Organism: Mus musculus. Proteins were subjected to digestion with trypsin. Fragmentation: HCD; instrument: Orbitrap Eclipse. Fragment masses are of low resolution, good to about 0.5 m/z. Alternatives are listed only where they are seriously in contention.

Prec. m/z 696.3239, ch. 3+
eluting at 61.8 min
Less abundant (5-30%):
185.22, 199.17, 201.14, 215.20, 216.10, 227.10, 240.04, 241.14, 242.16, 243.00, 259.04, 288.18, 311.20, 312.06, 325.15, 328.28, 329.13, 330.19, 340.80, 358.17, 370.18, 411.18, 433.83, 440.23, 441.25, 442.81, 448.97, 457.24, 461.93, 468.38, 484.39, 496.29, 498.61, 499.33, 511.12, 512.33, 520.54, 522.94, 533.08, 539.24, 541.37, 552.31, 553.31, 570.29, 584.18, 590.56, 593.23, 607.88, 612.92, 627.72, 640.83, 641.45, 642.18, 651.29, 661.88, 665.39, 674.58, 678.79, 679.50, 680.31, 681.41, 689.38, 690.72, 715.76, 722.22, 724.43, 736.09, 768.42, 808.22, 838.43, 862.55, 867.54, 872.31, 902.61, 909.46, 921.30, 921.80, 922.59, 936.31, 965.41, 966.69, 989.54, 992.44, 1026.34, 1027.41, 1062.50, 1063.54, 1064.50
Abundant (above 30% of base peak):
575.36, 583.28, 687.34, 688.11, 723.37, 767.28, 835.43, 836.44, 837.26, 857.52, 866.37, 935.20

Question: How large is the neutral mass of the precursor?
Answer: The expression (m/z − 1.00728) × 3 evaluates to 2085.950 Da.

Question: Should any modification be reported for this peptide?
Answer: Yes, specifically cyclisation to pyroglutamate on the N-terminus.

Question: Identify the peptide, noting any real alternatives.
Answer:
1) (pyro)-QEEEAAQQGPAVVSPASDYK, probability 99%

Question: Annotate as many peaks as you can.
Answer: [(583.28, "y5"), (680.31, "y6"), (767.28, "y7"), (866.37, "y8"), (965.41, "y9"), (241.14, "b2"), (370.18, "b3"), (570.29, "b5"), (584.18, "y5 13C"), (768.42, "y7 13C"), (867.54, "y8 13C")]

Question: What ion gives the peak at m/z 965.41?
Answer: Ion: y9. m/z: 965.41. Corresponds to the last 9 residues (VVSPASDYK), charge 1+.

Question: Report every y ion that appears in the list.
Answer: y5, y6, y7, y8 and y9.